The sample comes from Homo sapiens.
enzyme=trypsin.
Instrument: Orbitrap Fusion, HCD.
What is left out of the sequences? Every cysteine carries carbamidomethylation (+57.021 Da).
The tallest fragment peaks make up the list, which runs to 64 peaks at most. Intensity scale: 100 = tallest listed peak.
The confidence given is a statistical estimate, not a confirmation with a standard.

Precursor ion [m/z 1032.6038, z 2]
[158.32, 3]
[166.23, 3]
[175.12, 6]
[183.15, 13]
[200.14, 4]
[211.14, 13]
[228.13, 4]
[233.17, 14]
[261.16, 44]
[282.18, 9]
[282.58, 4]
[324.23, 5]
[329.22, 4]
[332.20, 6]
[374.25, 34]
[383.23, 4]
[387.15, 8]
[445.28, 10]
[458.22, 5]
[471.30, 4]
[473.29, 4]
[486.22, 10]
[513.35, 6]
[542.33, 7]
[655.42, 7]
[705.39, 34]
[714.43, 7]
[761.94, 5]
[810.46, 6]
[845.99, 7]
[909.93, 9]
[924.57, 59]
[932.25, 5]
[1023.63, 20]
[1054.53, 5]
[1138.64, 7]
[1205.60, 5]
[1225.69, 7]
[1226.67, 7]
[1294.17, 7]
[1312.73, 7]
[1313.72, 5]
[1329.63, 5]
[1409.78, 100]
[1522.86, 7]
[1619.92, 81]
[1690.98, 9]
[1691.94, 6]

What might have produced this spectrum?
LFLAPLPSSDVPLGQQLLR
Confidence: 99%

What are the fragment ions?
[(175.12, "y1+"), (183.15, "internal PL-CO"), (211.14, "internal PL"), (233.17, "a2+"), (261.16, "b2+"), (282.18, "internal LAP"), (332.20, "internal FLA"), (374.25, "b3+"), (387.15, "internal PSSD"), (445.28, "b4+"), (486.22, "internal PSSDV"), (542.33, "b5+"), (655.42, "b6+"), (705.39, "y13++"), (714.43, "y6+"), (761.94, "y14++"), (810.46, "y15++"), (845.99, "y16++"), (924.57, "y8+"), (1023.63, "y9+"), (1225.69, "y11+"), (1312.73, "y12+"), (1409.78, "y13+"), (1522.86, "y14+"), (1619.92, "y15+")]

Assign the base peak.
m/z 1409.78 is y13+: the last 13 residues (PSSDVPLGQQLLR), charge 1+.

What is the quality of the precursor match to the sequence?
The calculated m/z is 1032.5962, so the error is +7.3 ppm.

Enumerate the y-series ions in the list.
y1, y6, y8, y9, y11, y12, y13, y14, y15 and y16.

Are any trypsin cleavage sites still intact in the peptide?
Missed sites: 0.